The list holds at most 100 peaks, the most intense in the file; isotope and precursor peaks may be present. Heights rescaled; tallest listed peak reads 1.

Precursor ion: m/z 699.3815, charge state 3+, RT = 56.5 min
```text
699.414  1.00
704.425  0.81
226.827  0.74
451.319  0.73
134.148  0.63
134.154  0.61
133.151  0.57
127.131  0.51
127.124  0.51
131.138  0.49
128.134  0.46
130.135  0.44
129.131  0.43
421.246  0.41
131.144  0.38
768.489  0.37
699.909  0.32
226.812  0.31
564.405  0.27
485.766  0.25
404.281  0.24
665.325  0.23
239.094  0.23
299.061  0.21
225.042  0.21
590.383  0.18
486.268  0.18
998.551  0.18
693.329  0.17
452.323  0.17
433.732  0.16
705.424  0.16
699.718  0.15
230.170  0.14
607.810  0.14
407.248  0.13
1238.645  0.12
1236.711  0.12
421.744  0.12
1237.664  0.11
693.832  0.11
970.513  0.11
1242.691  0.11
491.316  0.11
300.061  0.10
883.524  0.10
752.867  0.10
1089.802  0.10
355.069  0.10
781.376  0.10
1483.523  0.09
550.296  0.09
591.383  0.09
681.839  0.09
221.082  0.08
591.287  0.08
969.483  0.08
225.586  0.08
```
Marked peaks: [(451.32, "y1"), (564.41, "y2"), (768.49, "y4"), (883.52, "y5"), (998.55, "y6"), (404.28, "b1"), (491.32, "b2"), (590.38, "b3"), (704.43, "b4"), (421.25, "b5(2+)"), (970.51, "b6"), (485.77, "b6(2+)"), (693.33, "b10(2+)"), (1238.65, "y8-NH3"), (127.12, "reporter ion"), (127.13, "reporter ion"), (128.13, "reporter ion"), (129.13, "reporter ion"), (130.14, "reporter ion"), (131.14, "reporter ion"), (131.14, "reporter ion"), (133.15, "reporter ion"), (134.15, "reporter ion"), (134.15, "reporter ion"), (421.74, "b5(2+)+i"), (452.32, "y1+i"), (486.27, "b6(2+)+i"), (591.38, "b3+i"), (693.83, "b10(2+)+i"), (705.42, "b4+i")]
Top hit: (tmtpro)-VSVNHEQDDGFIK(tmtpro)
Reliability: almost certain, 99%
Modified residues: a TMTpro tag on the N-terminus and a TMTpro tag on K13; Molecular formula: C80[13C]14H148N20[15N]4O29; Precursor error: +1.5 ppm; Share of listed intensity explained: 65%; Protein: TonB-dependent receptor (Bd1572, Q6MMQ4); Observed mass: 2095.123 Da; Order not fixed by the main ion series: none

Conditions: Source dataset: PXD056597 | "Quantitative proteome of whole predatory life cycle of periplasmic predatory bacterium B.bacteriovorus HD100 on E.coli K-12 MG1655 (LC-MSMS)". organism=Bdellovibrio bacteriovorus HD100. Sample conditions: strain: HD100 and K-12 MG1655; material: cell pellet; genotype: wild type; medium: Ca/HEPES buffer. The proteins underwent trypsin digestion. Instrument of acquisition: Orbitrap Fusion Lumos.